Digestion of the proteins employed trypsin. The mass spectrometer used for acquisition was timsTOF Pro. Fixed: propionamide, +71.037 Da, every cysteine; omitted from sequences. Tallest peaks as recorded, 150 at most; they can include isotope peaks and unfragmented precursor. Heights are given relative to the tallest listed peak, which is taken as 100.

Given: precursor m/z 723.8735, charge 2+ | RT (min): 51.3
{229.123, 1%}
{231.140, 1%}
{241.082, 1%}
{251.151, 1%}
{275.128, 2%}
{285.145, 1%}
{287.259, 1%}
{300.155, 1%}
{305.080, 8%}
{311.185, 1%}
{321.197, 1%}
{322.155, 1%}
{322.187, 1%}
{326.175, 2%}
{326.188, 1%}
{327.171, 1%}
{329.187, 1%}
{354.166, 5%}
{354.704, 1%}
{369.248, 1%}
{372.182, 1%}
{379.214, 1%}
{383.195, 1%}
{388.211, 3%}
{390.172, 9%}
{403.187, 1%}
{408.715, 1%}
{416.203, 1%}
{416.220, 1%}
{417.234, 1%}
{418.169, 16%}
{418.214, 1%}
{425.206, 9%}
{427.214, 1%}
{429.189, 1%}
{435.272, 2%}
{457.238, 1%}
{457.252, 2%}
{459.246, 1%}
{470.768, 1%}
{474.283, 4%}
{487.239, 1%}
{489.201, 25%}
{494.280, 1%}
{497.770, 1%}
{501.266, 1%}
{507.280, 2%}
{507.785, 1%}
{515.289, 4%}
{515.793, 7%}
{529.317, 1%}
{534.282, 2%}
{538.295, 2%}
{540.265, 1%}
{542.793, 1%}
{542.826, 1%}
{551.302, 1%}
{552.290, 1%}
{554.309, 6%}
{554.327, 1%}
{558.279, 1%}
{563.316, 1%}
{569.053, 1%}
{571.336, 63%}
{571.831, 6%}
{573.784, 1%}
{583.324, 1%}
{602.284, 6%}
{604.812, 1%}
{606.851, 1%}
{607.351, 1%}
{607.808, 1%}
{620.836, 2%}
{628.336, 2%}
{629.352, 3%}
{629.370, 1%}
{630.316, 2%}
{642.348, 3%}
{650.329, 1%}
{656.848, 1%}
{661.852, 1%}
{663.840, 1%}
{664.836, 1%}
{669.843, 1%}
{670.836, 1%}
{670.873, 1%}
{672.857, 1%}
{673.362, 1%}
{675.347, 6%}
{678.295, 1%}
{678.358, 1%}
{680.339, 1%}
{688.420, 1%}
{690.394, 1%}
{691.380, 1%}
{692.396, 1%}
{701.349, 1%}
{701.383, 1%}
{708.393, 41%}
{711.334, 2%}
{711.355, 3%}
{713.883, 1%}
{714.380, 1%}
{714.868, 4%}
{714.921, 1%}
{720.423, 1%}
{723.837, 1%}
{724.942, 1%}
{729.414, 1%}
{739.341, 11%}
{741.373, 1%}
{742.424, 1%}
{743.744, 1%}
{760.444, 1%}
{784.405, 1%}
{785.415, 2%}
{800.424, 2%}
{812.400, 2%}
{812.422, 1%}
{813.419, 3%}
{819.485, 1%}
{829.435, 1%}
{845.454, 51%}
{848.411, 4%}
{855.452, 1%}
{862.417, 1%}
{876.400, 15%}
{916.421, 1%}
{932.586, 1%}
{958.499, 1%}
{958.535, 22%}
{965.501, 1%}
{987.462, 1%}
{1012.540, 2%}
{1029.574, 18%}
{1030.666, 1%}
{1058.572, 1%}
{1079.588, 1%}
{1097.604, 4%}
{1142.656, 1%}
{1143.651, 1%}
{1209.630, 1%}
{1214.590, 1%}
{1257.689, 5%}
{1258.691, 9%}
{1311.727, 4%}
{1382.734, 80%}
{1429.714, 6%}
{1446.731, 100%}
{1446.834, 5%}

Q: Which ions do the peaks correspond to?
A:
474.283  y(3)
571.336  y(4)
708.393  y(5)
354.704  y(5)²⁺
845.454  y(6)
958.535  y(7)
1029.574  y(8)
515.289  y(8)²⁺
1142.656  y(9)
571.831  y(9)²⁺
1257.689  y(10)
629.352  y(10)²⁺
305.080  b(2)
418.169  b(3)
489.201  b(4)
602.284  b(5)
739.341  b(6)
876.400  b(7)
487.239  b(8)²⁺
457.252  y(3)-NH3
554.309  y(4)-NH3
1012.540  y(8)-NH3
563.316  y(9)-NH3²⁺
620.836  y(10)-NH3²⁺
241.082  b(2)-CH4SO
354.166  b(3)-CH4SO
425.206  b(4)-CH4SO
675.347  b(6)-CH4SO
812.400  b(7)-CH4SO
390.172  a(3)
848.411  a(7)
714.868  parent-H2O²⁺
1446.731  parent
251.151  int IH
275.128  int HH
300.155  int DIA
322.187  int AIH
388.211  int IHH
435.272  int IAIH
459.246  int AIHH
534.282  int HPWI
1143.651  y(9) M+1

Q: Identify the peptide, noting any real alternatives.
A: [Acetyl]-M[Oxidation]DIAIHHPWIR
Confidence: 0.99

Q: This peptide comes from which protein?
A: Alpha-crystallin B chain (CRYAB, P02511), residues 1 to 11.

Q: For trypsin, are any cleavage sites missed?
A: No missed cleavages.

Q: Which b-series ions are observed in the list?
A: b2, b3, b4, b5, b6, b7 and b8.

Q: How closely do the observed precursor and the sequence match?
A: Error in ppm: +6.0 (calculated m/z 723.8692).